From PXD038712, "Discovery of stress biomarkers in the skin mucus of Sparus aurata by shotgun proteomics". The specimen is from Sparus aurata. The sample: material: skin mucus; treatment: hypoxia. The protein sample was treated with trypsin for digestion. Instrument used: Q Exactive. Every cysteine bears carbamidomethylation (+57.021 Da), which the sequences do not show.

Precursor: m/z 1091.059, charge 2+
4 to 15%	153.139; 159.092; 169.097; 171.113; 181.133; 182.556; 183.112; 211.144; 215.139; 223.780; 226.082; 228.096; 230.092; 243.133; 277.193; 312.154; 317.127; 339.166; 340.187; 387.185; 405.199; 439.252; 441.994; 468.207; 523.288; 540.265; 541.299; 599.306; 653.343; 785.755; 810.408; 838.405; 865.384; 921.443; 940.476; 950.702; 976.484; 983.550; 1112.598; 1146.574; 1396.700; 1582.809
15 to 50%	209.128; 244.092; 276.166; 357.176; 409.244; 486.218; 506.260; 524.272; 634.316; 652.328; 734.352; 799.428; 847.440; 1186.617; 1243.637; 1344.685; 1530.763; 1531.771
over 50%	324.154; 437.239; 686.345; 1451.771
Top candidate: ELNELMPELEAILPPTDTR
Match probability: 0.99
Mods: none
Chemical formula: C95H157N23O33S
Explained intensity: 36%
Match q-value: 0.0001
Taxon: Sparus aurata
Precursor neutral mass: 2180.103 Da
Order not fixed by the main ion series: E1-L2, P7-L9, A11-I12, P14-D17, T18-R19
Explained peaks: 276.166 is y2, 686.345 is y6, 799.428 is y7, 983.550 is y9, 1112.598 is y10, 1451.771 is y13, 1582.809 is y14, 243.133 is b2, 357.176 is b3, 486.218 is b4, 599.306 is b5, 339.166 is b3-H2O, 468.207 is b4-H2O, 215.139 is a2, 340.187 is int PEL, 409.244 is int LPPT, 540.265 is int PELEA